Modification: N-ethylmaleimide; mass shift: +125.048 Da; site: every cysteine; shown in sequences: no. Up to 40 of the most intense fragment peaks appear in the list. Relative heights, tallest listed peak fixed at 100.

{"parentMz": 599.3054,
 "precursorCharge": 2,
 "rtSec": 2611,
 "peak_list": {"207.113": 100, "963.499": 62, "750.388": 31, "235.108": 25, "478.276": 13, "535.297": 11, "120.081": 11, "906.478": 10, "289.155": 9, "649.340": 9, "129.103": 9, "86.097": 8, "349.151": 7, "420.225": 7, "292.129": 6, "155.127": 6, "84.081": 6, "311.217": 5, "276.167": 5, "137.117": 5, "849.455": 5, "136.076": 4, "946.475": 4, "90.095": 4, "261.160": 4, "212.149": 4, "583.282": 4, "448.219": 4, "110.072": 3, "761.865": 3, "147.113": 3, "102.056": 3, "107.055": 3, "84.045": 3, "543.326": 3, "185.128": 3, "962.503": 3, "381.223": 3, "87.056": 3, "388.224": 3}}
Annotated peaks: 84.05 is imm E-H2O | 87.06 is imm N | 102.06 is imm E | 120.08 is imm F | 137.12 is y1-H2O | 155.13 is y1 | 207.11 is a2 | 235.11 is b2 | 292.13 is b3 | 349.15 is b4 | 381.22 is y3 | 420.23 is a5 | 448.22 is b5 | 478.28 is y4 | 535.30 is y5 | 649.34 is y6 | 750.39 is y7 | 849.46 is y8 | 906.48 is y9 | 946.48 is y10-NH3 | 963.50 is y10
Proposed sequence: SFGGVTNGPPEK(+8.01)
ID confidence: almost certain, 99%
Modifications: a heavy SILAC label on K12
Monoisotopic mass: 1196.5917 Da
Precursor error: +3.8 ppm
Explained intensity: 79%
Bond coverage: 9 of 11
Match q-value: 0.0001
Neutral mass: 1196.596 Da
Order not fixed by the main ion series: S1-F2, P10-E11

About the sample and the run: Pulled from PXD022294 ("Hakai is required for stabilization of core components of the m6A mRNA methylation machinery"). Species: Drosophila melanogaster. Recorded for this sample: strain: S2R+; material: cells; silac mix: Hakai knockdown (heavy) vs lacZ control knockdown (light), forward. Digestion enzyme: trypsin. Measured on Q Exactive Plus (HCD).